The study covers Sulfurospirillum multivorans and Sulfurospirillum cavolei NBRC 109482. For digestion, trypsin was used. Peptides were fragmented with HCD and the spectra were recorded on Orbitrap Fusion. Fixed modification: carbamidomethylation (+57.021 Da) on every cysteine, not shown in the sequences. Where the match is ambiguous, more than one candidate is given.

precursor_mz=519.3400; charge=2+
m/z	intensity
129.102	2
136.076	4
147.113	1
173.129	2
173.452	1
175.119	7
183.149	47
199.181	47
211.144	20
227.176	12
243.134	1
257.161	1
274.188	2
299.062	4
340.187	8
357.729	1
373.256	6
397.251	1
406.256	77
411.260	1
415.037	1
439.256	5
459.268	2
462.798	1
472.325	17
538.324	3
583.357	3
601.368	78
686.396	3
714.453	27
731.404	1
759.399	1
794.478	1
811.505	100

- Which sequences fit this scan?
  IIPIEVVVR [confident]

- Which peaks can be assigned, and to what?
  811.505 (y7), 601.368 (y5), 406.256 (y7 2+), 199.181 (a2), 183.149 (int(IP-CO)), 714.453 (y6), 211.144 (int(IP)), 472.325 (y4), 227.176 (b2), 340.187 (int(PIE)), 175.119 (y1), 373.256 (y3), 439.256 (int(PIEV)), 583.357 (y5-H2O), 538.324 (int(PIEVV)), 274.188 (y2), 794.478 (y7-NH3), 397.251 (y7-H2O 2+), 257.161 (y2-NH3), 243.134 (int(IE)), 357.729 (y6 2+), 462.798 (y8 2+)

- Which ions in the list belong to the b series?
  b2.

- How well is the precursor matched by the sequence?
  The m/z calculates to 519.3395, so the error is +0.9 ppm.

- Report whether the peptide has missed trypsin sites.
  No missed sites.

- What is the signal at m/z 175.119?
  The ion y1 accounts for m/z 175.119: the last residue (R), charge 1+.